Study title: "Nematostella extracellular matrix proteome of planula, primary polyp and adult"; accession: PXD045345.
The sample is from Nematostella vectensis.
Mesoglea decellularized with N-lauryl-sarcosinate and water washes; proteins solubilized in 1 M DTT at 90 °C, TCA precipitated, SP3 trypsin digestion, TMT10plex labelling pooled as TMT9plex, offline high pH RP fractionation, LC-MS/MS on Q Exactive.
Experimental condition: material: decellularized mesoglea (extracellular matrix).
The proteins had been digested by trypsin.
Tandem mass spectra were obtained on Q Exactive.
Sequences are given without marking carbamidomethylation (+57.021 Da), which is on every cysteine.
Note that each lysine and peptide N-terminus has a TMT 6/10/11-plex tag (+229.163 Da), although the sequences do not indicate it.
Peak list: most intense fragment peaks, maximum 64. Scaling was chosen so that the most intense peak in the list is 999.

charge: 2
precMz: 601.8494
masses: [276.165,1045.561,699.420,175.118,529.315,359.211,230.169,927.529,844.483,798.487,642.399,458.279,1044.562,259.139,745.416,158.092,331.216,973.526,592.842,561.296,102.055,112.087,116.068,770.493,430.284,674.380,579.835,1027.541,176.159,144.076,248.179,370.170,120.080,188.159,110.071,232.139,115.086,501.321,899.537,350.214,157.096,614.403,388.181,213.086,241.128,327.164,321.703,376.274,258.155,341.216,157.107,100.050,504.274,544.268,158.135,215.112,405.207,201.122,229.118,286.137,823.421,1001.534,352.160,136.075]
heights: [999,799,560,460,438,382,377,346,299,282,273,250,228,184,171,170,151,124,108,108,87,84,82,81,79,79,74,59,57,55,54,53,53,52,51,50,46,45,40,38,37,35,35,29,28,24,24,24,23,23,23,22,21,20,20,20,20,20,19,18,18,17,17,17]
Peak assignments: 175.118: y1 +R, 276.165: y2 +T, 405.207: y3 +E, 504.274: y4 +V, 561.296: y5 +G, 674.380: y6 +I, 745.416: y7 +A, 844.483: y8 +V, 359.211: b1 +E, 458.279: b2 +V, 529.315: b3 +A, 642.399: b4 +I, 699.420: b5 +G, 798.487: b6 +V, 927.529: b7 +E, 157.107: y1-H2O, 158.092: y1-NH3, 258.155: y2-H2O, 259.139: y2-NH3, 388.181: y3-NH3, 544.268: y5-NH3, 331.216: a1, 430.284: a2, 501.321: a3, 614.403: a4, 770.493: a6, 899.537: a7, 592.842: p-H2O^2, 157.096: internal GV, 201.122: internal VE-CO, 229.118: internal VE, 286.137: internal GVE, 341.216: internal VAIG, 102.055: imm E, 112.087: imm R-NH3, 230.169: whole tag
Peptide call: EVAIGVETR
Conf.: almost certain
Modifications: only the fixed ones
Calculated monoisotopic mass: 1201.6869 Da
Precursor mass error: -2.2 ppm
Share of listed intensity explained: 75%
Cleavages seen: 8 of 8
Neutral mass: 1201.684 Da
Order not fixed by the main ion series: none